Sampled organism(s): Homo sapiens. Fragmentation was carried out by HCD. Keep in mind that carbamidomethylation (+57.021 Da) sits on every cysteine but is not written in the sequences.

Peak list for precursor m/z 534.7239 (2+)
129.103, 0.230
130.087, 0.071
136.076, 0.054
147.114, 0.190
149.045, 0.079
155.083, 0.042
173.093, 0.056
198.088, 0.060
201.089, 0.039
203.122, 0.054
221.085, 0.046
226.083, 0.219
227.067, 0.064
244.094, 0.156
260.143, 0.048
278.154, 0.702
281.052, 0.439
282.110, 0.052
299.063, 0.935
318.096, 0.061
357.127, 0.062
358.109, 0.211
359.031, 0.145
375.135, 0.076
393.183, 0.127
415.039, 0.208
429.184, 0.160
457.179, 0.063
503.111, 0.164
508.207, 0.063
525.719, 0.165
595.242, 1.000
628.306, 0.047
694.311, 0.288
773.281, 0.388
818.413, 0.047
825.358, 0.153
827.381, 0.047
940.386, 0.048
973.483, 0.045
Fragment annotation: 147.114 is y1; 278.154 is y2; 393.183 is y3; 508.207 is y4; 595.242 is y5; 694.311 is y6; 825.358 is y7; 940.386 is y8; 244.094 is b2; 375.135 is b3; 129.103 is y1-H2O; 130.087 is y1-NH3; 260.143 is y2-H2O; 226.083 is b2-H2O; 227.067 is b2-NH3; 357.127 is b3-H2O; 358.109 is b3-NH3; 457.179 is b4-NH3; 773.281 is b7-H2O; 525.719 is prec-H2O 2+; 318.096 is int SDD
Leading candidate: QDMVSDDMK
Estimated probability: 99%
Modifications: none
Elemental formula: C41H69N11O18S2
Measured neutral mass: 1067.433 Da